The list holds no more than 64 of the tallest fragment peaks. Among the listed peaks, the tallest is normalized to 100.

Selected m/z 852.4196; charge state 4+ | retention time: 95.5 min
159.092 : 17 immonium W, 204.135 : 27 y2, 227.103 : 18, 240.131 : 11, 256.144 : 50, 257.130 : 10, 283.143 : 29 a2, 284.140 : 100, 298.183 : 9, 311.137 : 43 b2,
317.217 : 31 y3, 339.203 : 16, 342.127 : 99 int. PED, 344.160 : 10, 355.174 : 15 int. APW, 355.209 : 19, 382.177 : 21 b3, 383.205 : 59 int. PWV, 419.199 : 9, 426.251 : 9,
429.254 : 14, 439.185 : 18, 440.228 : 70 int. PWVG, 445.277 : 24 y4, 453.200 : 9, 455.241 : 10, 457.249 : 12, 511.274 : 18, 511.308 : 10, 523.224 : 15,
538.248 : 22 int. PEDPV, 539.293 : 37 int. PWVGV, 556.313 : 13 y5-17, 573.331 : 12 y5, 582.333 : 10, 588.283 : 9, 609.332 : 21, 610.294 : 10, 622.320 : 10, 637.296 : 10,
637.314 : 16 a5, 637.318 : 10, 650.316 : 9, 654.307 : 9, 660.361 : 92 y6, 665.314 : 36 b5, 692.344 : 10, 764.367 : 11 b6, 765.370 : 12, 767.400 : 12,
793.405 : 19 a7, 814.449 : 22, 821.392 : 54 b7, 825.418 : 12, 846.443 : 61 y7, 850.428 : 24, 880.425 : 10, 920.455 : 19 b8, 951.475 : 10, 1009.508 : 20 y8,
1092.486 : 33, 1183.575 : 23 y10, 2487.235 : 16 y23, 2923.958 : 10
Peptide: YFAPWVGVPEDPVTGSAHTVLSSYWSQQLGK
Confidence in the match: 90%
Other contenders: none
PTMs: none
Molecular formula: C159H228N38O46
Intensity explained: 59%
Bond coverage: 14 of 30
Order taken from the database: Y1-F2, P4-W5, P9-L21, G30-K31

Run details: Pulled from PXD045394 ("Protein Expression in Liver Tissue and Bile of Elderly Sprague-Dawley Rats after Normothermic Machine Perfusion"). Species of origin: Rattus norvegicus. Experimental condition: strain: Sprague-Dawley; material: liver tissue. Protease for the digest: trypsin. The peptides were measured on impact II.